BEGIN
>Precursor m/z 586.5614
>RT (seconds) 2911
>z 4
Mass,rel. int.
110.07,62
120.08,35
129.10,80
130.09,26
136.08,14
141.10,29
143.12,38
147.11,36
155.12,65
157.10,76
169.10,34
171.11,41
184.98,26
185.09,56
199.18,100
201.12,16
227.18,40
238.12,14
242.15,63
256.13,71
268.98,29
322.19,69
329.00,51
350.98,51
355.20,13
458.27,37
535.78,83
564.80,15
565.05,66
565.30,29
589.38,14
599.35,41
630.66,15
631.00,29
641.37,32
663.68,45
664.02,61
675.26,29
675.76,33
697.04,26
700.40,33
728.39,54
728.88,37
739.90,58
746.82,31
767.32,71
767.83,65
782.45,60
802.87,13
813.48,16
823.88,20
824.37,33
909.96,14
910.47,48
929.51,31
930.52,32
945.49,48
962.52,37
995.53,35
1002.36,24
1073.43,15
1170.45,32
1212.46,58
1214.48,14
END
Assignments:
ion	m/z
immonium H	110.07
immonium F	120.08
y1-H2O	129.10
y1-NH3	130.09
immonium Y	136.08
y1	147.11
a2	157.10
b2	185.09
b3-H2O	238.12
b3	256.13
b4	355.20
y20++++	564.80
y16+++	630.66
y16+++ iso1	631.00
y5	641.37
y17+++	663.68
y17+++ iso1	664.02
y12++	728.39
y15++	909.96
y16++	945.49
y8	962.52
Candidates, best first:
1) SPAVVASYLHEVQPHSPHFLK (0.99)
Modifications: none; Theoretical neutral mass: 2342.2172 Da; Precursor error: -0.3 ppm; Share of listed intensity explained: 32%; Cleavages seen: 10 of 20; Protein match: KN motif and ankyrin repeat domain-containing protein 4 (KANK4, Q5T7N3); Location: 794-814; Neutral mass: 2342.216 Da; Order taken from the database: S7-L9, H10-Q13, P14-S16, P17-L20

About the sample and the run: Biological source: Homo sapiens. The fragments were produced by HCD.